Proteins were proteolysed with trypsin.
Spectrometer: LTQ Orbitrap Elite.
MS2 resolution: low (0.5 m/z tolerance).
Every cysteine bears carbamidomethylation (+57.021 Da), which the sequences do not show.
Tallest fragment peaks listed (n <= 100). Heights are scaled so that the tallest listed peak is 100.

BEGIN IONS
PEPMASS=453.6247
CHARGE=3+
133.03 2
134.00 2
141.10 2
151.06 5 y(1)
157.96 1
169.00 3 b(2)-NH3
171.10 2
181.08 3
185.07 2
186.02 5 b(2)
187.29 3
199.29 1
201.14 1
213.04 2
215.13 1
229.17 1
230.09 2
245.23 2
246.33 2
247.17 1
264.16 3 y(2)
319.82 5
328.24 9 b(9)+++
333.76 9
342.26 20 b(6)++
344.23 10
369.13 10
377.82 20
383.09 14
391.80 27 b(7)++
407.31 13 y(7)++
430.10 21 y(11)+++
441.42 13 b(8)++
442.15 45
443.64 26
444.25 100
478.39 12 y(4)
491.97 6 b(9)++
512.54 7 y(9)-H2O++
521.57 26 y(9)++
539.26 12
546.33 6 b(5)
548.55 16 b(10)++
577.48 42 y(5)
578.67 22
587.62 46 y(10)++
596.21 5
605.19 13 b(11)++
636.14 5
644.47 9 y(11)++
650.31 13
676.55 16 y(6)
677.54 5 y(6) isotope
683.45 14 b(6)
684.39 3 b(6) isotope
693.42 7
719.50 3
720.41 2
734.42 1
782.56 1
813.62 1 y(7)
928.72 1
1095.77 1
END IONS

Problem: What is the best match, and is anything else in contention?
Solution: ANK(+4)LDHVVTIIK(+4) 0.99

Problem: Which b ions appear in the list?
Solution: b2, b5, b6, b7, b8, b9, b10 and b11.

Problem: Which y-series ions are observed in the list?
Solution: y1, y2, y4, y5, y6, y7, y9, y10 and y11.